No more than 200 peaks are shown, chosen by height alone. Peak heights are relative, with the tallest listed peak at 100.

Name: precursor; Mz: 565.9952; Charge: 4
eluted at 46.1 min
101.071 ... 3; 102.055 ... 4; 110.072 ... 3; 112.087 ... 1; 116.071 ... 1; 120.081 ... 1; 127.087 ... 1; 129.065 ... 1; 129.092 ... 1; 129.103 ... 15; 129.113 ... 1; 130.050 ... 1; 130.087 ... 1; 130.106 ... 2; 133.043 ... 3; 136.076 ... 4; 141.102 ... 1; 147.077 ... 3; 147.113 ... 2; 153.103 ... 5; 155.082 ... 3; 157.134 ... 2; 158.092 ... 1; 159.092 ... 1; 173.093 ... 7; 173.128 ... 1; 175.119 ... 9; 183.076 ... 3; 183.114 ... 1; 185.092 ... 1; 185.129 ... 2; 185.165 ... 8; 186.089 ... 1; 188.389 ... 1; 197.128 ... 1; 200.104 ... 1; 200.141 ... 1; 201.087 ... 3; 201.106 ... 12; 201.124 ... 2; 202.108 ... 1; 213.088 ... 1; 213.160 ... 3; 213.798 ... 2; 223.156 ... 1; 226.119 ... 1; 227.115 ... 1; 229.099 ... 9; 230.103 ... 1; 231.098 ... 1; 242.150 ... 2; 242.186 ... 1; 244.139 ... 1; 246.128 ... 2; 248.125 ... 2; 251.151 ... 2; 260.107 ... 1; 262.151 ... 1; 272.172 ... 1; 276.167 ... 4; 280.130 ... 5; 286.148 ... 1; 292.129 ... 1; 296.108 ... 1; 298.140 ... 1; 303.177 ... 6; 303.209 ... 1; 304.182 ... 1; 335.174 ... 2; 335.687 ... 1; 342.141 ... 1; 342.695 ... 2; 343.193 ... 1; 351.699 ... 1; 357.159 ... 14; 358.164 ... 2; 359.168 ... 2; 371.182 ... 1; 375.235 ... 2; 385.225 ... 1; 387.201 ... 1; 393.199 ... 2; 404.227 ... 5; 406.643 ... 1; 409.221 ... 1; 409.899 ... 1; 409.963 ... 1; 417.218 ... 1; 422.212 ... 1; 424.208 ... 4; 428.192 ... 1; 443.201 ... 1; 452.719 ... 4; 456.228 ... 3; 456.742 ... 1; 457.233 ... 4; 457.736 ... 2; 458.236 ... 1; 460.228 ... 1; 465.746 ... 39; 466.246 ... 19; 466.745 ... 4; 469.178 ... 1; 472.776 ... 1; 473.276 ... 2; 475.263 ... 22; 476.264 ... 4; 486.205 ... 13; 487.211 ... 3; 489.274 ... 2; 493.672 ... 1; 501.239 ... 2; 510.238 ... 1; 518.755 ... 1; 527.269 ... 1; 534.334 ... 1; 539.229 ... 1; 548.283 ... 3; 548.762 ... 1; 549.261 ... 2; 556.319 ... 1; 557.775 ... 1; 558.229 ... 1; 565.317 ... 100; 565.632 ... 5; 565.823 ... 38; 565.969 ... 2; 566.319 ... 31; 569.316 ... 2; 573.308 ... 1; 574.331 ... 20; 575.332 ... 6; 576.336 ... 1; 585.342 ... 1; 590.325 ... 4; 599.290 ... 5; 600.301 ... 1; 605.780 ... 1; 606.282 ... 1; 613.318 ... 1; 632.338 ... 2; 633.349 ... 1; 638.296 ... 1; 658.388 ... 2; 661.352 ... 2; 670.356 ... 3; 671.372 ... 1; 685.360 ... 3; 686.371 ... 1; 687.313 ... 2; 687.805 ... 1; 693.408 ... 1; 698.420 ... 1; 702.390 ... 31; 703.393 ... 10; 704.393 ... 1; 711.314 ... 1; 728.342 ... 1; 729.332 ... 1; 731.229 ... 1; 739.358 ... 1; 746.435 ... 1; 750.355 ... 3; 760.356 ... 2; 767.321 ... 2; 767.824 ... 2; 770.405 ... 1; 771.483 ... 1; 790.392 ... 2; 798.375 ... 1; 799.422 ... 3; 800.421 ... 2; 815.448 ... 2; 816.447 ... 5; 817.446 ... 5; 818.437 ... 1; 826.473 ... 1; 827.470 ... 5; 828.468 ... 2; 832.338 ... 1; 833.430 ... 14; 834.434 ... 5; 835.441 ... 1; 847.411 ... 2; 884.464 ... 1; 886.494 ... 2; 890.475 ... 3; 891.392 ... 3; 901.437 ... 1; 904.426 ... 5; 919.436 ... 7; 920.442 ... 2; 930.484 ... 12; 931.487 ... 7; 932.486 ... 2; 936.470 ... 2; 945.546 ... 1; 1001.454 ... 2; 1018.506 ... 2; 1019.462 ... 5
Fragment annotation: 102.055 is E immonium; 110.072 is H immonium; 112.087 is R-NH3 immonium; 129.113 is R immonium; 133.043 is C(cam) immonium; 136.076 is Y immonium; 158.092 is y1-NH3+; 175.119 is y1+; 244.139 is y2-H2O+; 262.151 is y2+; 335.687 is y6++; 371.182 is b4+; 375.235 is y3+; 460.228 is y8-NH3++; 469.178 is b5-NH3+; 486.205 is b5+; 487.211 is b5+ M+1; 569.316 is y5+; 599.290 is b6+; 605.780 is y10++; 606.282 is y10++ M+1; 670.356 is y6+; 687.313 is y11++; 711.314 is b7-NH3+; 728.342 is b7+; 767.321 is y12++; 767.824 is y12++ M+1; 919.436 is y8-NH3+; 920.442 is y8-NH3+ M+1; 936.470 is y8+
Match: [Carbamyl]-RGGGDIEC[Carbamidomethyl]YNC[Carbamidomethyl]HETGHISR (30%)
Precursor neutral mass: 2259.952 Da

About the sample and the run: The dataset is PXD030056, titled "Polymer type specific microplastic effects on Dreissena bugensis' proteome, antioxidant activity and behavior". This one is from Dreissena rostriformis bugensis. Proteolysis: trypsin. Run on Q Exactive HF-X.